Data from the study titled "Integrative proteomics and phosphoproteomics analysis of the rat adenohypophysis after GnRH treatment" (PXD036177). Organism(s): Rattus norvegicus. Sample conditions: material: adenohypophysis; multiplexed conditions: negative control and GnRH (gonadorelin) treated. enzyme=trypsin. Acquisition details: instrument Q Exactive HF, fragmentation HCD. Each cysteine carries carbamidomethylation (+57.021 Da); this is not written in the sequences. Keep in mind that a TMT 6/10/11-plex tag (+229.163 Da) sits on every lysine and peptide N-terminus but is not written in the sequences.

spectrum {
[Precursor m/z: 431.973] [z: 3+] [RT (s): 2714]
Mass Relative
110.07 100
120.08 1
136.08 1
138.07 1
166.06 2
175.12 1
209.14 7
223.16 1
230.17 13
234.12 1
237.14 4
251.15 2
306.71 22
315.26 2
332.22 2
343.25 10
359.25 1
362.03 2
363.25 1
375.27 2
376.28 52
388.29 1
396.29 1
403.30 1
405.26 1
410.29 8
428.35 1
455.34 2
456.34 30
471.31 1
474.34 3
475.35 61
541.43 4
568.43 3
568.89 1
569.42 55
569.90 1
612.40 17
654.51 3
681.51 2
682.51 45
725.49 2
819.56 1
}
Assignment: LLLLHVK
Reliability: likely, 65%
Alternative assignments: ILLLHVK (unlikely, 35%)
Labelled peaks for the leading candidate: 110.07 -> imm H | 209.14 -> internal-HV-CO | 223.16 -> internal-LH-CO | 230.17 -> intact tag | 237.14 -> internal-HV | 251.15 -> internal-LH | 306.71 -> y3++ | 315.26 -> a1 | 343.25 -> b1 | 359.25 -> y1-NH3 | 363.25 -> y4++ | 376.28 -> y1 | 410.29 -> b5++ | 428.35 -> a2 | 456.34 -> b2 | 475.35 -> y2 | 541.43 -> a3 | 569.42 -> b3 | 612.40 -> y3 | 654.51 -> a4 | 682.51 -> b4 | 725.49 -> y4 | 819.56 -> b5